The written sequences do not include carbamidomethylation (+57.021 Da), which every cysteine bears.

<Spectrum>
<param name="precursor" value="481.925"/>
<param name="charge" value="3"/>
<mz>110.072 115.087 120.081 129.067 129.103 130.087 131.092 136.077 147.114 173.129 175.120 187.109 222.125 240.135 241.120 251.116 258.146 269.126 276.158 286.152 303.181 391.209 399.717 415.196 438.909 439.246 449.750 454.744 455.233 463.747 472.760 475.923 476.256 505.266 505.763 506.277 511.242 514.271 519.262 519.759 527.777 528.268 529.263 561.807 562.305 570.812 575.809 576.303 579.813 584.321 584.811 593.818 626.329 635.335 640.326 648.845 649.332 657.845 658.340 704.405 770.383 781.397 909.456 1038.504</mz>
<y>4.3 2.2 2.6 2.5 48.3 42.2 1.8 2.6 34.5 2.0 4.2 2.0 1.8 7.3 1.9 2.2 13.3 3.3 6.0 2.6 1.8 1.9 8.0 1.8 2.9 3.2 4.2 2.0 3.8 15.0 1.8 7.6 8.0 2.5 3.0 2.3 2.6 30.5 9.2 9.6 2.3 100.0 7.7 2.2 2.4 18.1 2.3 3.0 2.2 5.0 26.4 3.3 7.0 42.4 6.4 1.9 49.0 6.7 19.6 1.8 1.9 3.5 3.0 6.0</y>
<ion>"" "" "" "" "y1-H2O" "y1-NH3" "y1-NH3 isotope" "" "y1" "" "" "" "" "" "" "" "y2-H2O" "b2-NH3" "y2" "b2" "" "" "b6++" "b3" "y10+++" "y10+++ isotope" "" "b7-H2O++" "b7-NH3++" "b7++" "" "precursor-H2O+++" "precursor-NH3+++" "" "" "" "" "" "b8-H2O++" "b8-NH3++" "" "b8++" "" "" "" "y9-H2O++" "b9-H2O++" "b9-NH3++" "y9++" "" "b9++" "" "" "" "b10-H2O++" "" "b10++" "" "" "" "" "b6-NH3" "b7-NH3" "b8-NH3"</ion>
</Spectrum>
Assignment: ERENLRQEIEK 99%
PTMs: none
Share of listed intensity explained: 70%
From protein: Desmoplakin (DSP, P15924)
Position in protein: 1776-1786
Taxon: Homo sapiens
Stretches of unproven order: N4-R6

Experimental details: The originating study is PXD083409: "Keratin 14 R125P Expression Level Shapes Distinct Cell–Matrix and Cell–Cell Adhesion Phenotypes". Taxonomy: Homo sapiens. Experimental condition: material: integrin adhesion complexes from keratinocytes; time: 72 h culture; extract: DTBP-crosslinked integrin adhesion complex isolation, in-gel trypsin digestion. Proteins were cut into peptides with trypsin. Spectra from Q Exactive HF.